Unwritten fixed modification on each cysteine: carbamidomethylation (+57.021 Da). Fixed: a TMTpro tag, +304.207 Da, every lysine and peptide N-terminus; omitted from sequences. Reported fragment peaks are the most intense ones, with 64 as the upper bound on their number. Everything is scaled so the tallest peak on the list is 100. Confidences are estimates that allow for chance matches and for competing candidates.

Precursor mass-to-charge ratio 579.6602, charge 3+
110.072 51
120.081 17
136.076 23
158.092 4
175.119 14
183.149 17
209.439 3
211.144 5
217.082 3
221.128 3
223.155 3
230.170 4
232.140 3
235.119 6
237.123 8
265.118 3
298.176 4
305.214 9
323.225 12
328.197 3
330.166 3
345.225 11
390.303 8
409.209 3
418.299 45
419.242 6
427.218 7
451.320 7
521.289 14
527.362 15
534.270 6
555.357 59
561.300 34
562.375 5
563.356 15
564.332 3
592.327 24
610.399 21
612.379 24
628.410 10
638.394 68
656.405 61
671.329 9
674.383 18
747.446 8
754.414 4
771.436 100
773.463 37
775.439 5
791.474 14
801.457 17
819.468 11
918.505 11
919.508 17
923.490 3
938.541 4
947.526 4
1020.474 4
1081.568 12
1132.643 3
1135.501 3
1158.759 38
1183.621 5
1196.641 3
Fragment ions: 175.119 = y1, 232.140 = y2, 345.225 = y3, 561.300 = y5, 674.383 = y6, 771.436 = y7, 918.505 = y8, 1081.568 = y9, 418.299 = b1, 555.357 = b2, 656.405 = b3, 819.468 = b4, 158.092 = y1-17, 328.197 = y3-17, 754.414 = y7-17, 638.394 = b3-18, 801.457 = b4-18, 390.303 = a1, 527.362 = a2, 628.410 = a3, 791.474 = a4, 183.149 = int(PI-28), 211.144 = int(PI), 217.082 = int(SE), 237.123 = int(TY-28), 265.118 = int(TY), 298.176 = int(PIS), 330.166 = int(ISE), 427.218 = int(PISE), 110.072 = imm. H, 120.081 = imm. F, 136.076 = imm. Y, 305.214 = whole tag
Candidate: LHTYFPISEIGR
Confidence in the match: 99%
Mods: only the fixed ones; Calculated monoisotopic mass: 1735.9582 Da; Error: +0.3 ppm; Matched intensity: 69%; From protein: Integrin beta (ITGB4, A0A9F2QX09); Residues whose order the peaks leave open: S8-E9

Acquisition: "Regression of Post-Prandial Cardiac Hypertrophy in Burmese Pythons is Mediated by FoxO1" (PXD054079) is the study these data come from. Sample from Python bivittatus. Sample conditions: material: heart ventricle tissue; mixed: pooled feeding timepoints (TMT multiplex). The digest was prepared with trypsin. Mass spectrometer used: Q Exactive HF-X. Peaks come from MaxQuant's processed lists, in which most multiply charged fragments are given as 1+.